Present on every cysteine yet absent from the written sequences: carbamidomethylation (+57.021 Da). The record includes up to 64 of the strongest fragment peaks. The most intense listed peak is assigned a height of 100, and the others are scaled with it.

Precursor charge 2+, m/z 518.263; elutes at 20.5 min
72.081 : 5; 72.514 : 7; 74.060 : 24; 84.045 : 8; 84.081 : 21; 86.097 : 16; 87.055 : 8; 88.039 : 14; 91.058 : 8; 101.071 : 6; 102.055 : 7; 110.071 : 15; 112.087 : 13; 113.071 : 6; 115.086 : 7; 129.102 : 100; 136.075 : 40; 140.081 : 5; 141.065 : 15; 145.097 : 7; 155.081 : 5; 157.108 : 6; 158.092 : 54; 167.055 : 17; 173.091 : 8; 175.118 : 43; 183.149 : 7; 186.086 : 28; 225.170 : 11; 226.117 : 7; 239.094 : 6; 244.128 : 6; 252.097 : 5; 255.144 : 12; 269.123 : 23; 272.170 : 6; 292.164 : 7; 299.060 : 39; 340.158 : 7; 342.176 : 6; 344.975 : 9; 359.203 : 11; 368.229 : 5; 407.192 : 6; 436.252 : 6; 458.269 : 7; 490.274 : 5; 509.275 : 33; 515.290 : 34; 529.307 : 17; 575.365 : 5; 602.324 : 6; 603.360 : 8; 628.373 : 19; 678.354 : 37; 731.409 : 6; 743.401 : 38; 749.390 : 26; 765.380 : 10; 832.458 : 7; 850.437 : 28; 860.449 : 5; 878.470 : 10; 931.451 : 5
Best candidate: NATAYGVSPR
Estimated probability: 0.99
Mods: none
Chemical formula: C44H70N14O15
Calculated monoisotopic mass: 1034.5145 Da
Cleavages seen: 8 of 9
Source protein: NAD-dependent epimerase/dehydratase (NITMOv2_3409, A0A0K2GFS2)
Position in protein: 165-174
Protein's organism: Nitrospira moscoviensis
Order not fixed by the main ion series: N1-A2
Assignments: 175.118 y1, 272.170 y2, 359.203 y3, 458.269 y4, 515.290 y5, 678.354 y6, 749.390 y7, 850.437 y8, 186.086 b2, 157.108 y1-H2O, 255.144 y2-NH3, 342.176 y3-NH3, 269.123 b3-H2O, 340.158 b4-H2O, 87.055 a1, 158.092 a2, 226.117 ATA-H2O internal, 244.128 ATA internal, 407.192 ATAY internal, 72.081 Imm-V, 74.060 Imm-T, 112.087 Imm-R-NH3, 136.075 Imm-Y
Another precursor seems to contribute: RIYGLQER, 2+, precursor 517.79. Ions: 490.274 b4, 602.324 y5, 603.360 b5, 765.380 y6, 878.470 y7

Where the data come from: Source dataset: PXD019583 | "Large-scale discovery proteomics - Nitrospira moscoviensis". Organism(s): Nitrospira moscoviensis. Cleavage enzyme: trypsin. Instrument used: Q Exactive.